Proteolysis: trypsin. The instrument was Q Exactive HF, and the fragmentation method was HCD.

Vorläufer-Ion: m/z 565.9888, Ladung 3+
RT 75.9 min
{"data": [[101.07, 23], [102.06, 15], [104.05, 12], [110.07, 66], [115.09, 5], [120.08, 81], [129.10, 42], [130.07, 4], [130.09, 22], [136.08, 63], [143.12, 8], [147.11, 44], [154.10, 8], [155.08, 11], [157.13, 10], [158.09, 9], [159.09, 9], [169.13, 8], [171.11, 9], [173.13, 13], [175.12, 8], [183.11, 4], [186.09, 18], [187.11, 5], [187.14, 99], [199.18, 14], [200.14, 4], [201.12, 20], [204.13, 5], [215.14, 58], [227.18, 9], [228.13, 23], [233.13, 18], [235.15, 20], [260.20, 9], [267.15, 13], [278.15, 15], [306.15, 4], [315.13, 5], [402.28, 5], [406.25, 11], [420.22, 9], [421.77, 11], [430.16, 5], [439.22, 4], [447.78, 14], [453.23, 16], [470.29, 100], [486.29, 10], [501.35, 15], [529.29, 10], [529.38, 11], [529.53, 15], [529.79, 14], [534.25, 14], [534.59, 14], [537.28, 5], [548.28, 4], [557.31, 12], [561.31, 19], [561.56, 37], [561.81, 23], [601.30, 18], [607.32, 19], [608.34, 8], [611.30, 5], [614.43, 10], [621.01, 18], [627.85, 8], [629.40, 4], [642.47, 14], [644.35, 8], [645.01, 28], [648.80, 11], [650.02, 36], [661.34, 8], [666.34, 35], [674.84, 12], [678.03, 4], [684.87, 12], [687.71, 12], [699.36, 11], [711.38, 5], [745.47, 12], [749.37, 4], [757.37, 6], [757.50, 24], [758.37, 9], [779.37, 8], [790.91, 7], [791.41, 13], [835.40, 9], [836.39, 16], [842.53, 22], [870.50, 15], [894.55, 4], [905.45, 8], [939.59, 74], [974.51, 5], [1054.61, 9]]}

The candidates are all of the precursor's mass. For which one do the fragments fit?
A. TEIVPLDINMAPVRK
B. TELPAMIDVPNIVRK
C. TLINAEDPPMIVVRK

Final answer: C, TLINAEDPPMIVVRK. Matched b and y ions: 2 for A, 3 for B and 14 for C.

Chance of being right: 99%
Peak labels: 102.06 imm E, 104.05 imm M, 129.10 y1-H2O, 130.09 y1-NH3, 147.11 y1, 187.14 a2, 215.14 b2, 315.13 internal-NAE, 402.28 y3, 421.77 y7^2, 430.16 internal-NAED, 470.29 y8^2, 501.35 y4, 614.43 y5, 627.85 y11^2, 684.87 y12^2, 745.47 y6, 757.37 b7, 842.53 y7, 939.59 y8, 1054.61 y9